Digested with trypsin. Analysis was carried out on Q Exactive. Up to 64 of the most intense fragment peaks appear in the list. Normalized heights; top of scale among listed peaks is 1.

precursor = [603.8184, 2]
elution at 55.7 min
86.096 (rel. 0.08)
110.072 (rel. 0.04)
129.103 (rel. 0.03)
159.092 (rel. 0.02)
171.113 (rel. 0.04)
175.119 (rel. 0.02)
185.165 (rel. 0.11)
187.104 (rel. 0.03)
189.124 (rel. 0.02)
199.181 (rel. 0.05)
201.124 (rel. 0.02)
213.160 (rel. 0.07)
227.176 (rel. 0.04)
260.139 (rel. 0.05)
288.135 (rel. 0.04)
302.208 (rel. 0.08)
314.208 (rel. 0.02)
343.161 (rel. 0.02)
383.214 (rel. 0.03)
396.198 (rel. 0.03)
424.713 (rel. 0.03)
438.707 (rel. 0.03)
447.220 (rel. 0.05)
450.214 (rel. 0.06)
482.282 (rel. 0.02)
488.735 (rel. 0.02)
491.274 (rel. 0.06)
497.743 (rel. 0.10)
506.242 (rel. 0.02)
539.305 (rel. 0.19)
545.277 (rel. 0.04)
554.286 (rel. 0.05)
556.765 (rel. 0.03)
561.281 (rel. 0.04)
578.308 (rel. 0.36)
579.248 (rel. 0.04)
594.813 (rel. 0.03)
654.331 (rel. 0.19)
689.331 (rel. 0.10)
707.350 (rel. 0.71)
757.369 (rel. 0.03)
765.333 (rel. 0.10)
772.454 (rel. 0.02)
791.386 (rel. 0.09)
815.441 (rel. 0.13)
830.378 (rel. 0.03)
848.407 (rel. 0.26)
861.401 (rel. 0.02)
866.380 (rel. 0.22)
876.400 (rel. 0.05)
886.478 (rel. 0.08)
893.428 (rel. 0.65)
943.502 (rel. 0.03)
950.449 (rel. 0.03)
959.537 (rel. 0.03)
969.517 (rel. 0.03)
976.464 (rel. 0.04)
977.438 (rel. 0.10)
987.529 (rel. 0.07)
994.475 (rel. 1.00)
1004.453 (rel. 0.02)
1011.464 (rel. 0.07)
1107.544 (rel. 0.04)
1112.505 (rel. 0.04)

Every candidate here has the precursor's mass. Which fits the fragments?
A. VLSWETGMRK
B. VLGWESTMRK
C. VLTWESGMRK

Select C (VLTWESGMRK). Matched b and y ions per candidate: 6 for A, 5 for B and 10 for C.

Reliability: almost certain, 99%
Peak labels:
491.274 → y4
578.308 → y5
707.350 → y6
893.428 → y7
447.220 → y7²⁺
994.475 → y8
497.743 → y8²⁺
554.286 → y9²⁺
213.160 → b2
314.208 → b3
129.103 → y1-H2O
561.281 → y5-NH3
689.331 → y6-H2O
876.400 → y7-NH3
438.707 → y7-NH3²⁺
976.464 → y8-H2O
977.438 → y8-NH3
488.735 → y8-H2O²⁺
545.277 → y9-H2O²⁺
482.282 → b4-H2O
185.165 → a2
594.813 → prec-H2O²⁺
260.139 → internal TW-CO
288.135 → internal TW
86.096 → imm. L/I
159.092 → imm. W